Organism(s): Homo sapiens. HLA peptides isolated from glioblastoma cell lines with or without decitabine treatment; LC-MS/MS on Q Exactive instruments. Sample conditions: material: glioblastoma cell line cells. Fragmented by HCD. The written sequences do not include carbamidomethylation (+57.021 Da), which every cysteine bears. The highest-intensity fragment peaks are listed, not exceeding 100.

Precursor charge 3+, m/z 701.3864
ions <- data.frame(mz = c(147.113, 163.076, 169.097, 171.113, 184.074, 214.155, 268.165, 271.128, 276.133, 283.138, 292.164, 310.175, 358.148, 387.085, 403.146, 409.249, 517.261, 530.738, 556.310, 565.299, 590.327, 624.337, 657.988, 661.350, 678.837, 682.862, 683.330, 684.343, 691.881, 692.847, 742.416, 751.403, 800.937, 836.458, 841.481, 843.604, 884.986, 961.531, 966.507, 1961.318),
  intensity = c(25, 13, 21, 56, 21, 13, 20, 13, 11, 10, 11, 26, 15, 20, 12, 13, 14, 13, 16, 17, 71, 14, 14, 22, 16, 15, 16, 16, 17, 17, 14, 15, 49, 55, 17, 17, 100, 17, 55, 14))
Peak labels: {"y1": 147.113, "y2": 310.175, "y3": 409.249, "y4": 556.310, "y6": 742.416, "y13++": 751.403, "y14++": 800.937, "y15++": 836.458, "y16++": 884.986, "y16+++": 590.327, "y17++": 966.507, "b2": 171.113, "y2-H2O": 292.164, "PA internal": 169.097, "PAV internal": 268.165, "PAVLQD internal": 624.337}
Hits:
- AVYPAVLQDGKFASVFVYK: 99%
Mods: none
Elemental formula: C102H152N22O26
Calculated mass: 2101.1248 Da
Species: Homo sapiens
Order not fixed by the main ion series: A1-V2, L7-A13, S14-V15